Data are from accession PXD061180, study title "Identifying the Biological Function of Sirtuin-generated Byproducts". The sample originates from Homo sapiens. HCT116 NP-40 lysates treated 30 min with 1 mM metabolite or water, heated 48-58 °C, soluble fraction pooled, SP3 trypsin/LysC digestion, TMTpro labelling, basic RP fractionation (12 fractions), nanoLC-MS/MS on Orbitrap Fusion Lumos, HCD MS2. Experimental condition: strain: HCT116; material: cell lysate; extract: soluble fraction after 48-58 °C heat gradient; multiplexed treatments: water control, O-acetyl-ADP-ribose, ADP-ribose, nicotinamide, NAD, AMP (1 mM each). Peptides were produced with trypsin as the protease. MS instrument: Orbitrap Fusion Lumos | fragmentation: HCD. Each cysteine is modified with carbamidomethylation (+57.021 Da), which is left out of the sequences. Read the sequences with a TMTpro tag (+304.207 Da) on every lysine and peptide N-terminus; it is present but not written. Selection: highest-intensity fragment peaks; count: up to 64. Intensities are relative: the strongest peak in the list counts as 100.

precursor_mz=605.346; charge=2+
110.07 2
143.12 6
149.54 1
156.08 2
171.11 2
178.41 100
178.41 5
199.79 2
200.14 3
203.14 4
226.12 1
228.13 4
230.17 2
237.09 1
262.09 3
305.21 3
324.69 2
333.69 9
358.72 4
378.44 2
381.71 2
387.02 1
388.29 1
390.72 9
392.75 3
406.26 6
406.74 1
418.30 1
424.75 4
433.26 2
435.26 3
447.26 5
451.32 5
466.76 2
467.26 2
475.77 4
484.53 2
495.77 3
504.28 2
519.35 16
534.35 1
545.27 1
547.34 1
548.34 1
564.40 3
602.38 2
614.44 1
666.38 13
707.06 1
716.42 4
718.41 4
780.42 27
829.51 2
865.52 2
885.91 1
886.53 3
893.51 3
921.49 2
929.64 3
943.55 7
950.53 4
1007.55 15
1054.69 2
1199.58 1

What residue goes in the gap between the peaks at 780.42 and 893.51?
The gap equals 113.09 and corresponds to leucine or isoleucine (L/I), which has a residue mass of 113.08.

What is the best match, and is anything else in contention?
1. TLM(+15.99)NLGGLA - 99%

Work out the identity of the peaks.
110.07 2 none
143.12 6 none
149.54 1 none
156.08 2 none
171.11 2 none
178.41 100 none
178.41 5 none
199.79 2 none
200.14 3 none
203.14 4 y2
226.12 1 none
228.13 4 LGG internal
230.17 2 none
237.09 1 none
262.09 3 none
305.21 3 cleaved tag
324.69 2 none
333.69 9 none
358.72 4 none
378.44 2 none
381.71 2 none
387.02 1 none
388.29 1 none
390.72 9 none
392.75 3 none
406.26 6 b1
406.74 1 none
418.30 1 none
424.75 4 none
433.26 2 none
435.26 3 none
447.26 5 none
451.32 5 none
466.76 2 none
467.26 2 none
475.77 4 none
484.53 2 none
495.77 3 none
504.28 2 none
519.35 16 b2
534.35 1 none
545.27 1 none
547.34 1 none
548.34 1 none
564.40 3 none
602.38 2 b3-CH4SO
614.44 1 none
666.38 13 b3
707.06 1 none
716.42 4 b4-CH4SO
718.41 4 none
780.42 27 b4
829.51 2 b5-CH4SO
865.52 2 a5
885.91 1 none
886.53 3 b6-CH4SO
893.51 3 b5
921.49 2 none
929.64 3 none
943.55 7 b7-CH4SO
950.53 4 b6
1007.55 15 b7
1054.69 2 none
1199.58 1 none

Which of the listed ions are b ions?
b1, b2, b3, b4, b5, b6 and b7.

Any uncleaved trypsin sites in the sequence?
No missed sites.

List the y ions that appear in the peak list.
y2.

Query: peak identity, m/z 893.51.
Assignment for m/z 893.51: b5, i.e. the first 5 residues (TLMNL), charge 1+.